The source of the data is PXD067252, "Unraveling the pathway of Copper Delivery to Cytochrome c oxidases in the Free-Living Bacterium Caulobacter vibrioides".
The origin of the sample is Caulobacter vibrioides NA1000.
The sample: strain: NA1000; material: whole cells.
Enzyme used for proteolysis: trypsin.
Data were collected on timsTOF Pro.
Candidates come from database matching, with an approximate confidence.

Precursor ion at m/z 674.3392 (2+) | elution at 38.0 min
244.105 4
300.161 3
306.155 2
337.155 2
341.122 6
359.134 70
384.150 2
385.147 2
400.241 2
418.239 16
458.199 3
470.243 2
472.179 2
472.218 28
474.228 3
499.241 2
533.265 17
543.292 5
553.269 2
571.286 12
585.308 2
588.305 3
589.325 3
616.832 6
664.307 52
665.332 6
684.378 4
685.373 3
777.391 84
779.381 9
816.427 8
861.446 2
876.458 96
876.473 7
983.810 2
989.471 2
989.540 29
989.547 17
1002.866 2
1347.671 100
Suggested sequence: DGWIVLMDKDR
Conf.: firm, 99%
Other contenders: none
Mods: none
Chemical formula: C59H94N16O18S
Mass error: -1.1 ppm
Share of listed intensity explained: 84%
Backbone bonds with an ion: 7 of 10
Peak labels: 341.122 [b(3)-H2O] | 359.134 [b(3)] | 418.239 [y(3)] | 472.218 [b(4)] | 533.265 [y(4)] | 543.292 [a(5)] | 553.269 [b(5)-H2O] | 571.286 [b(5)] | 616.832 [y(10)++] | 664.307 [y(5)] | 665.332 [precursor-H2O++] | 684.378 [b(6)] | 777.391 [y(6)] | 876.458 [y(7)] | 989.547 [y(8)] | 1347.671 [precursor]